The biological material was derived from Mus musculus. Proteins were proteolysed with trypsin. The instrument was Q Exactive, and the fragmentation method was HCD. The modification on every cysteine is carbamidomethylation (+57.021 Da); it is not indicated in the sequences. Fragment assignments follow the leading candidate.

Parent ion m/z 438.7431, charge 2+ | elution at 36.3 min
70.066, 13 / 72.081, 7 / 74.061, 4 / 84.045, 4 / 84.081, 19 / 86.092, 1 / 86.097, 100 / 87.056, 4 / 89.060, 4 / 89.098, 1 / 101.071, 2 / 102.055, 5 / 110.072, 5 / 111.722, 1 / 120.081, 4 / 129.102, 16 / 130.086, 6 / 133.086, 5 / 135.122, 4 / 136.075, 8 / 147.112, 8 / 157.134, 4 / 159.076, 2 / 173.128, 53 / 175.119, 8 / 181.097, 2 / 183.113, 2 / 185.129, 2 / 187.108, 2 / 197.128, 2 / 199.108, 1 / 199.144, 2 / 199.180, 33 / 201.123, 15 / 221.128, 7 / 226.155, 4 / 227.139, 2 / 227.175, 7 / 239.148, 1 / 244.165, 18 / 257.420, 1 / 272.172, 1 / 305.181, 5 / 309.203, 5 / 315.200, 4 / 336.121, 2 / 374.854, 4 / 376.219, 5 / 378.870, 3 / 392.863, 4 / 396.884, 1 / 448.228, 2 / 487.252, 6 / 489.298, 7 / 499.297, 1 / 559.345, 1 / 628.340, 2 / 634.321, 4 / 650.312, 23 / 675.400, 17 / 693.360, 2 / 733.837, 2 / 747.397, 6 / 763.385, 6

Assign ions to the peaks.
y1 147.11, y2 244.17, y3 315.20, y5 487.25, y6 650.31, y7 763.39, b2 227.18, y1-H2O 129.10, y1-NH3 130.09, y2-H2O 226.16, y2-NH3 227.14, a2 199.18, int(YGD) 336.12, imm(P) 70.07, imm(K-NH3) 84.08, imm(L/I) 86.10, imm(Y) 136.08

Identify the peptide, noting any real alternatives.
LLYGDAPK (99%)
Apparently also in the isolation window: SLSVIASAK [z=2] - b2 201.12, y3 305.18, y4 376.22, y5 489.30, y7 675.40